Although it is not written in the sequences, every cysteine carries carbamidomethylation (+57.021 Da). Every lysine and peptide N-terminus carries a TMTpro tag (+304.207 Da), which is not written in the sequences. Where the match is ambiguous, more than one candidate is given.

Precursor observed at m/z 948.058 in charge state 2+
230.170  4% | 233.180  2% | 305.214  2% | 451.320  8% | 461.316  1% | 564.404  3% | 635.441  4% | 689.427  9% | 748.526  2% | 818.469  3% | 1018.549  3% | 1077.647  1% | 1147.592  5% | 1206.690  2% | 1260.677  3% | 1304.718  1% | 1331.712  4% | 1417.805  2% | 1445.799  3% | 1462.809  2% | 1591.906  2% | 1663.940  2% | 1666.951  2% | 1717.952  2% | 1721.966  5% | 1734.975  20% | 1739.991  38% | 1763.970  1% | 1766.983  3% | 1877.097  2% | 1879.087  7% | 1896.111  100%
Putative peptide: RLDEAEQ(+0.98)IALK 50% / RLDEAEQ(+0.98)LALK 50%
Measured neutral mass: 1894.101 Da
Annotated peaks, assuming the first: 451.320 [y1] | 564.404 [y2] | 635.441 [y3] | 748.526 [y4] | 1077.647 [y7] | 1206.690 [y8] | 461.316 [b1] | 689.427 [b3] | 818.469 [b4] | 1018.549 [b6] | 1147.592 [b7] | 1260.677 [b8] | 1331.712 [b9] | 305.214 [tag ion]

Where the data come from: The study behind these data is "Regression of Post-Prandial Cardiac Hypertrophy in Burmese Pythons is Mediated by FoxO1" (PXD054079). The sample was taken from Python bivittatus. Conditions of this sample: material: heart ventricle tissue; mixed: pooled feeding timepoints (TMT multiplex). Protein cleavage by trypsin. The instrument used was Q Exactive HF-X. The software merged each recognised isotope cluster into one peak at charge 1.